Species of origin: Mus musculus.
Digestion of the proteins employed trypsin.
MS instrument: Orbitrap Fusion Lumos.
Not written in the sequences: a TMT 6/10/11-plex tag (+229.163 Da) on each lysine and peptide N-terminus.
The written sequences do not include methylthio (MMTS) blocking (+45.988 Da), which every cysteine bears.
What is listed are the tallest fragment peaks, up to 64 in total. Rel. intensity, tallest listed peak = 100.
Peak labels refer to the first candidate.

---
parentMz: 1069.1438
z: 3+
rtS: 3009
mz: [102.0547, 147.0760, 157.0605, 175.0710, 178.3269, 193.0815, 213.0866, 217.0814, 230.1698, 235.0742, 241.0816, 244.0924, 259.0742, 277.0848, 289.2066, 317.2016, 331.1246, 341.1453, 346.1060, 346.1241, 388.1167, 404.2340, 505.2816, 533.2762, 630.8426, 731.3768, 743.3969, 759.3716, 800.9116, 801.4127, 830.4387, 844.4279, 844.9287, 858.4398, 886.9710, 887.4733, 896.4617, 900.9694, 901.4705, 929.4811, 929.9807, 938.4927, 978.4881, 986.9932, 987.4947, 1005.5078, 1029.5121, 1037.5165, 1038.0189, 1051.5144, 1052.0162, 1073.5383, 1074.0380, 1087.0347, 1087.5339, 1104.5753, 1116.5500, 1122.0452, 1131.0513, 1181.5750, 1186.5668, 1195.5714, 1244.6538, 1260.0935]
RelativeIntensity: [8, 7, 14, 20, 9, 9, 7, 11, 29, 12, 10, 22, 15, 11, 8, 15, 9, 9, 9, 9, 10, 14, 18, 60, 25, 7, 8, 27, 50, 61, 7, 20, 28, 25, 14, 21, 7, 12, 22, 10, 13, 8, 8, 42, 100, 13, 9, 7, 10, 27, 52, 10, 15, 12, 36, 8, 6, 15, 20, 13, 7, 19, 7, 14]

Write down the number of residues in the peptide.
Residue count: 28.

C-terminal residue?
Serine, S.

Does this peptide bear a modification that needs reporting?
Yes (oxidation on M22).

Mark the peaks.
102.0547	imm(E)
175.0710	y2-H2O
193.0815	y2
217.0814	internal-SE
230.1698	tag ion
235.0742	internal-M(ox)S
244.0924	internal-QD
259.0742	internal-EM(ox)-H2O
277.0848	internal-EM(ox)
289.2066	a1
317.2016	b1
331.1246	internal-QDS
341.1453	internal-PQD
346.1241	internal-SEE
404.2340	b2
505.2816	a3
533.2762	b3
630.8426	b9 2+
731.3768	a5
743.3969	b11 2+
759.3716	b5
800.9116	b12 2+
801.4127	b12 2+ M+1
844.4279	b13 2+
844.9287	b13 2+ M+1
858.4398	b6
900.9694	b14 2+
901.4705	b14 2+ M+1
929.4811	b15 2+
929.9807	b15 2+ M+1
978.4881	b16-NH3 2+
986.9932	b16 2+
987.4947	b7-H2O
1005.5078	b7
1051.5144	b17 2+
1052.0162	b17 2+ M+1
1087.0347	b18 2+
1104.5753	b8
1122.0452	b19-NH3 2+
1186.5668	b20-NH3 2+

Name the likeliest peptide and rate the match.
SSEPEVFVRPQDSIGDEASEEM(ox)SSSSSS
Confidence: high, 99%